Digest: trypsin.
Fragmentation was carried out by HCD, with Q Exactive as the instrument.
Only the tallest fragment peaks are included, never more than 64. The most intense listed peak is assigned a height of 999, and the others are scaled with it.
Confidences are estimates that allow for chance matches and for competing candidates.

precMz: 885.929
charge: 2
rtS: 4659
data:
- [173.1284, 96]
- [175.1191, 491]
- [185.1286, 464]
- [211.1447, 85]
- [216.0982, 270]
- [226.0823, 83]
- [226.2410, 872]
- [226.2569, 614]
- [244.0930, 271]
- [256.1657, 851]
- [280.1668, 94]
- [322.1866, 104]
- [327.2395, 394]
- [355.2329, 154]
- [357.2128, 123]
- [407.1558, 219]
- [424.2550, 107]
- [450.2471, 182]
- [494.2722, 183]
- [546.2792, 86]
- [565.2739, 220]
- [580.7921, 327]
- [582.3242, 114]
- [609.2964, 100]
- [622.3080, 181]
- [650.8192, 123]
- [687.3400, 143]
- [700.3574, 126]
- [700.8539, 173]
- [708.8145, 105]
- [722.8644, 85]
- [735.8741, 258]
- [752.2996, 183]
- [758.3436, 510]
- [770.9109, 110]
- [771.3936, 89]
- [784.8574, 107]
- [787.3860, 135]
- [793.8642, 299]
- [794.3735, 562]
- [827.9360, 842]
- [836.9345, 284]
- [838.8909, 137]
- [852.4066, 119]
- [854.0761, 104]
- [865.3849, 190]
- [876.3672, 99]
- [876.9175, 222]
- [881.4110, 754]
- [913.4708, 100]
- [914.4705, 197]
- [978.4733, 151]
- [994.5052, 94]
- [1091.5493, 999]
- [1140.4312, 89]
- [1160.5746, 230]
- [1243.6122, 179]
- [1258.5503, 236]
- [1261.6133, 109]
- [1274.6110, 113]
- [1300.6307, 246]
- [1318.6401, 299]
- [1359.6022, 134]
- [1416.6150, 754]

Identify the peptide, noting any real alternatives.
* IAAVGTS[Phospho]PLSTQDQFR (secure)

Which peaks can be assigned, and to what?
y9 1091.5493 | b3 256.1657 | y7 881.4110 | y12 1416.6150 | y6 794.3735 | y13^2 758.3436 | y1 175.1191 | b2 185.1286 | a4 327.2395 | y10-H3PO4^2 580.7921 | y14^2 793.8642 | y12-H3PO4 1318.6401 | prec-H3PO4^2 836.9345 | internal QD 244.0930 | internal QD-CO 216.0982 | y10 1258.5503 | y10-H3PO4 1160.5746 | prec-H2O^2 876.9175 | y4 565.2739 | y3 450.2471 | b4 355.2329 | y11 1359.6022 | b7-H3PO4 582.3242 | y11-H3PO4 1261.6133 | y14-H2O^2 784.8574 | y12^2 708.8145 | y2 322.1866 | y8 994.5052 | y9^2 546.2792 | internal PL 211.1447

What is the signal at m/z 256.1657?
m/z 256.1657 is assigned as b3, that is, the first 3 residues (IAA), charge 1+.